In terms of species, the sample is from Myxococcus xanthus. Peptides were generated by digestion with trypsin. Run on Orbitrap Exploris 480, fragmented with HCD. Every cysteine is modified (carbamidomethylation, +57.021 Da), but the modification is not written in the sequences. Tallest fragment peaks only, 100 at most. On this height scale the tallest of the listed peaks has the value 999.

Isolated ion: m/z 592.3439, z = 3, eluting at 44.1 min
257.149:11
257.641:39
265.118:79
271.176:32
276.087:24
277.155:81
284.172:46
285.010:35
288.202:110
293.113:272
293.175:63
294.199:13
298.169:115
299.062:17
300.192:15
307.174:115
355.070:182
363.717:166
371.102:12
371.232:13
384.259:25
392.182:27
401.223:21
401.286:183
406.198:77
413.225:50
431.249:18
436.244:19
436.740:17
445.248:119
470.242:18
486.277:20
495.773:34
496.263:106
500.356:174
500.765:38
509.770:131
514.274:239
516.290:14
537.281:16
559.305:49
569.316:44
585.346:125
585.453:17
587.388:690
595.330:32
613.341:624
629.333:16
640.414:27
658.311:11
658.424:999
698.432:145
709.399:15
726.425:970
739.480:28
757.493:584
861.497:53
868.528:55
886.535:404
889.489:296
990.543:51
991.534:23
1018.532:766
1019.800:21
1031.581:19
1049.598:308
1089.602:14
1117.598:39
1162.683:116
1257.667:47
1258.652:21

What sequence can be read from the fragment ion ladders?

The precursor, m/z 592.3439 with charge state 3+, has neutral mass 1774.010 Da.

y ions read from the C-terminal end; the starting point is water plus a proton (19.018):
y2 288.202: +269.184 = a mass that would fit L/I + R
y3 401.286: +113.084 = L/I
y4 500.356: +99.070 = V
y5 587.388: +87.032 = S
y6 658.424: +71.036 = A
y7 757.493: +99.069 = V
y8 886.535: +129.042 = E
y9 1049.598: +163.063 = Y
y10 1162.683: +113.085 = L/I
From: last y ion; to: whole peptide (MH+); difference: 612.33 = an open gap

b series (read from the N-terminus; start 1.007, a proton):
b? 413.225: +412.218 = an open gap
b? 514.274: +101.049 = T
b? 613.341: +99.067 = V
b? 726.425: +113.084 = L/I
b? 889.489: +163.064 = Y
b? 1018.532: +129.043 = E
b? 1117.598: +99.066 = V

Reading, N- to C-terminus: {412.218}TVLYEVASVL{269.184} (unresolved stretches are given as masses). Read L as L or I.

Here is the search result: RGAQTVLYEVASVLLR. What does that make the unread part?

412.218: RGAQ, 412.218 by calculation
269.184: LR, 269.185 by calculation
Its calculated mass is 1774.010 Da, and the precursor gives 1774.010.

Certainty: 99%
Assigned peaks: 257.64 b5^2 | 265.12 int YE-CO | 271.18 y2-NH3 | 277.16 int LY | 288.20 y2 | 293.11 int YE | 294.20 y5^2 | 298.17 b6-H2O^2 | 300.19 int SVL | 307.17 b6^2 | 363.72 b7^2 | 371.23 int ASVL | 384.26 y3-NH3 | 392.18 int YEV | 401.29 y3 | 406.20 int LYE | 413.23 b4 | 436.24 b8-H2O^2 | 436.74 b8-NH3^2 | 445.25 b8^2 | 486.28 a5 | 496.26 b5-H2O | 500.36 y4 | 500.77 b9-H2O^2 | 509.77 b9^2 | 514.27 b5 | 559.31 b10^2 | 585.35 a6 | 587.39 y5 | 595.33 b6-H2O | 613.34 b6 | 629.33 b12-H2O^2 | 640.41 y6-H2O | 658.42 y6 | 698.43 a7 | 709.40 b7-NH3 | 726.43 b7 | 739.48 y7-H2O | 757.49 y7 | 861.50 a8 | 868.53 y8-H2O | 886.54 y8 | 889.49 b8 | 990.54 a9 | 1018.53 b9 | 1031.58 y9-H2O | 1049.60 y9 | 1089.60 a10 | 1117.60 b10 | 1162.68 y10 | 1257.67 b12-H2O | 1258.65 b12-NH3